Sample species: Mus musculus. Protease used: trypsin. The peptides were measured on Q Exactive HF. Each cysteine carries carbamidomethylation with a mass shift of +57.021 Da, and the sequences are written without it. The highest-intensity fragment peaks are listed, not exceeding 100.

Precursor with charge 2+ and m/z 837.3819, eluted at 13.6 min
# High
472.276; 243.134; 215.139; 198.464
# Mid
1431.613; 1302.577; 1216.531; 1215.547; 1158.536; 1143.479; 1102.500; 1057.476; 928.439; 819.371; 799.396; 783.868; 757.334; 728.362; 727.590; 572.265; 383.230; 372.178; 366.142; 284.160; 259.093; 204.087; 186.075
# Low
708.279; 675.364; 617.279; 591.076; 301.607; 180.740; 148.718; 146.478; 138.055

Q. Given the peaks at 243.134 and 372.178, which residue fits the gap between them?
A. Difference 129.044, in line with glutamate (E) (residue mass 129.043).

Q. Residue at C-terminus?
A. Alanine, A.

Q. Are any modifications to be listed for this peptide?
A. No.

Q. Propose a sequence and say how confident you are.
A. IEESGTEEARPEGQAA
P(correct): 0.99
Runners-up: n/a

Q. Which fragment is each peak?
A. 215.139 -> a2, 243.134 -> b2, 372.178 -> b3, 572.265 -> y6, 617.279 -> b6, 728.362 -> y7, 757.334 -> b14^2, 783.868 -> b15-18^2, 799.396 -> y8, 928.439 -> y9, 1057.476 -> y10, 1102.500 -> b10, 1158.536 -> y11, 1215.547 -> y12, 1302.577 -> y13, 1431.613 -> y14

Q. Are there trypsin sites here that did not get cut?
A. No site was missed.

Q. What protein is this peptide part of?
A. SWI/SNF complex subunit SMARCC2 (Smarcc2, Q6PDG5), residues 751 to 766.

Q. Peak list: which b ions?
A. b2, b3, b6, b10 and b14.